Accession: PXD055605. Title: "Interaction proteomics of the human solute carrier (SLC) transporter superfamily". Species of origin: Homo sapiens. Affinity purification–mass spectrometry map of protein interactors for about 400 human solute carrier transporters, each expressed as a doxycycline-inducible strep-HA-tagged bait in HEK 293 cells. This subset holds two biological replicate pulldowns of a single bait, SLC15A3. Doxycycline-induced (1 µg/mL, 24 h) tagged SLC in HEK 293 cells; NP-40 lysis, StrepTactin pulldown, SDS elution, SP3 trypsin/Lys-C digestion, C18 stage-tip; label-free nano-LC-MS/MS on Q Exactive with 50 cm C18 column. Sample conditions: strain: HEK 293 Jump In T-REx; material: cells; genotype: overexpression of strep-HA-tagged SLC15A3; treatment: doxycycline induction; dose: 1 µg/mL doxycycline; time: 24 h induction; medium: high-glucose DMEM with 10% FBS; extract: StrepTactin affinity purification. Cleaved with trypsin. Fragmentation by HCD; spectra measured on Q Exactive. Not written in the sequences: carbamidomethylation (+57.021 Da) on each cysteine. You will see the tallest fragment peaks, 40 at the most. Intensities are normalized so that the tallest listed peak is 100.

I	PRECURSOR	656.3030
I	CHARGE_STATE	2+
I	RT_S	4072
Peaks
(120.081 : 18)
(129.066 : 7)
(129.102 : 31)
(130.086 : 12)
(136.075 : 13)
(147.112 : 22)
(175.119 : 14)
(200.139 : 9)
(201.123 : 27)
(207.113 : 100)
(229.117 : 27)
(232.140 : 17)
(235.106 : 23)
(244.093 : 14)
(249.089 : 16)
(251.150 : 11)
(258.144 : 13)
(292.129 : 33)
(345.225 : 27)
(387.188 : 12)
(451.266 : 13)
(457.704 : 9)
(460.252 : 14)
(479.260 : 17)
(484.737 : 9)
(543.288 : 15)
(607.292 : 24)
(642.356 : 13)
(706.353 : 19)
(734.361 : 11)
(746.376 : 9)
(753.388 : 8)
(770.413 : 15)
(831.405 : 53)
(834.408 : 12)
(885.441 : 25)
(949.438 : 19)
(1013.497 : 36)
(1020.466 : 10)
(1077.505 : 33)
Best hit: SFGADQVM[Oxidation]DLGR (0.99)
Modified residues: oxidation on M8
Calculated monoisotopic mass: 1310.5925 Da
Mass error: -0.8 ppm
Matched intensity: 67%
Backbone bonds with an ion: 10 of 11
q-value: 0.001
Protein: Solute carrier family 15 member 3 (SLC15A3, Q8IY34)
Position in protein: 181-192
Cleavage: one end was not made by the enzyme
Peak labels: 120.081 = imm. F, 129.066 = GA internal, 175.119 = y1, 201.123 = DL-CO internal, 207.113 = a2, 229.117 = DL internal, 232.140 = y2, 235.106 = b2, 244.093 = DQ internal, 292.129 = b3, 345.225 = y3, 460.252 = y4, 543.288 = y5-CH4SO, 607.292 = y5, 642.356 = y6-CH4SO, 706.353 = y6, 770.413 = y7-CH4SO, 834.408 = y7, 885.441 = y8-CH4SO, 949.438 = y8, 1013.497 = y10-CH4SO, 1020.466 = y9, 1077.505 = y10